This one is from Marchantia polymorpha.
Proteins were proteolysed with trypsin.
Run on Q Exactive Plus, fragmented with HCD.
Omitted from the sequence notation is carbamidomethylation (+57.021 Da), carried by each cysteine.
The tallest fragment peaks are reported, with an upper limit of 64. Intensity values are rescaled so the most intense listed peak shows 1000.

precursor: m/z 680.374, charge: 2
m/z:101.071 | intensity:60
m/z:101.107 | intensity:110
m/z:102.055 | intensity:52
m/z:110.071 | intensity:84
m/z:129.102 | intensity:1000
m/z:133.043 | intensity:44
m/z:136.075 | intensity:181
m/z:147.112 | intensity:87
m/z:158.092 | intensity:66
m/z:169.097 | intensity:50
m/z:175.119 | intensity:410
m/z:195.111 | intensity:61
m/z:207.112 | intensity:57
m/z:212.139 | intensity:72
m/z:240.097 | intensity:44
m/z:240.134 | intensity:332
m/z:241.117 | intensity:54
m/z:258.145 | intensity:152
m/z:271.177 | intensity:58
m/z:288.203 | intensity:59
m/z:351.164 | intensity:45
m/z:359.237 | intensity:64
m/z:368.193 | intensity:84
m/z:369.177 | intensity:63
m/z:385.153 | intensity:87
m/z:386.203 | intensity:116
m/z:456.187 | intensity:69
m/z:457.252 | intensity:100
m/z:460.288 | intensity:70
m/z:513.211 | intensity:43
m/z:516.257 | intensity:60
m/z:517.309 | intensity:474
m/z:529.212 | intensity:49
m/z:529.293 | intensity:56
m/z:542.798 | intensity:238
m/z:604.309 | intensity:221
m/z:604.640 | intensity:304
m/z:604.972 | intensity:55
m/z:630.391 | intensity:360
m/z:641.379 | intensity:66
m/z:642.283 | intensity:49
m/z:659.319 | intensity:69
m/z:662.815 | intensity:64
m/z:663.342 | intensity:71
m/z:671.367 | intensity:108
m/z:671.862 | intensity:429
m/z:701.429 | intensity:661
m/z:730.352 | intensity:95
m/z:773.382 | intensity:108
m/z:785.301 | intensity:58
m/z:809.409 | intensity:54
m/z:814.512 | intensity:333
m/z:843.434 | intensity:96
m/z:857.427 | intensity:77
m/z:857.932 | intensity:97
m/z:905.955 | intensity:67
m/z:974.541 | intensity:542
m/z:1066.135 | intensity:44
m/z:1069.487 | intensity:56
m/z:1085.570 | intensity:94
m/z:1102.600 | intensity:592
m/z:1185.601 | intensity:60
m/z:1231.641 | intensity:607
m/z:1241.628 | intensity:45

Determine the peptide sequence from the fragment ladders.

The precursor ion at m/z 680.374 carries charge 2+, so its neutral mass is 1358.733 Da.

y series read C-terminus first; origin at water plus a proton (19.018):
y1 175.119: +156.101 = R
y2 288.203: +113.084 = L/I
y3 359.237: +71.034 = A
y4 460.288: +101.051 = T
y5 517.309: +57.021 = G
y6 630.391: +113.082 = L/I
y7 701.429: +71.038 = A
y8 814.512: +113.083 = L/I
y9 974.541: +160.029 = C(+57.02)
y10 1102.600: +128.059 = Q
y11 1231.641: +129.041 = E
How far from the last y ion to MH+? 128.10 = K

Here is the b series, read from the N-terminus and starting from a proton (1.007):
b2 258.145: +257.138 = maybe E + K, or R + T; order not shown
b3 386.203: +128.058 = Q
b5 659.319: +273.116 = maybe C(+57.02) + L/I, or S + W; order not shown
b6 730.352: +71.033 = A
b7 843.434: +113.082 = L/I

Match: KEQCLALGTALR, calculated mass 1358.734 Da. These steps cannot tell L from I.

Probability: 99%
Labelled peaks: y7 at 701.429, y11 at 1231.641, y10 at 1102.600, y9 at 974.541, y5 at 517.309, precursor-17^2 at 671.862, y1 at 175.119, y6 at 630.391, y8 at 814.512, b2-18 at 240.134, y10-18^2 at 542.798, b2 at 258.145, b3 at 386.203, a1 at 101.107, precursor-18^2 at 671.367, b7 at 843.434, b6 at 730.352, y10-17 at 1085.570, b3-18 at 368.193, y4 at 460.288, b5 at 659.319, y1-17 at 158.092, y3 at 359.237, b3-17 at 369.177, imm(Q) at 101.071, y2 at 288.203, y2-17 at 271.177, b2-17 at 241.117, imm(E) at 102.055, b5-17 at 642.283, b4-17 at 529.212, imm(C(cam)) at 133.043